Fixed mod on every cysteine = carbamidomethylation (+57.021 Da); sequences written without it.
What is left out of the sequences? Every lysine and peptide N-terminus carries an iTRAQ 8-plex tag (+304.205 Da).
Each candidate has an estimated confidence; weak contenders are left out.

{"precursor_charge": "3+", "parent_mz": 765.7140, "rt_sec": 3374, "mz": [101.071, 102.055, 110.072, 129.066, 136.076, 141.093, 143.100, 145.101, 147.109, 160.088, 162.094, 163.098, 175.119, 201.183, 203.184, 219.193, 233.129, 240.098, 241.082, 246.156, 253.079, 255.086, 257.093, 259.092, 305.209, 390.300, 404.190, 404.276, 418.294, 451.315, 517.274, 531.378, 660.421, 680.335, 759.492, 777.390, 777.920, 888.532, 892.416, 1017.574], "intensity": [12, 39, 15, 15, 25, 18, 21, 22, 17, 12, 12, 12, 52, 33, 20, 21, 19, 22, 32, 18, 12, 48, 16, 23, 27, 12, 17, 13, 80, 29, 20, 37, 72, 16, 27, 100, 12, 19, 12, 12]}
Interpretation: IIEVEEEQEDPYLNDR 0.99
Formula: C92[13C]7H155N24[15N]O37
Monoisotopic mass: 2294.1221 Da
Matched intensity: 58%
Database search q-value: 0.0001
Source protein: Fibulin-1 (FBLN1, P23142)
Observed mass: 2294.120 Da
Interpreted peaks: 175.12: y_1 | 404.19: y_3 | 517.27: y_4 | 680.34: y_5 | 777.39: y_6 | 892.42: y_7 | 418.29: b_1 | 531.38: b_2 | 660.42: b_3 | 759.49: b_4 | 888.53: b_5 | 1017.57: b_6 | 390.30: a_1 | 241.08: internal EE-H2O | 259.09: internal EE | 101.07: imm Q | 102.06: imm E | 136.08: imm Y

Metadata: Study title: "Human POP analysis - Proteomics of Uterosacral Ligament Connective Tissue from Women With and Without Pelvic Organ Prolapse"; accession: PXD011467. The sample is from Homo sapiens. The digesting enzyme was trypsin. Note that the instrument was Q Exactive.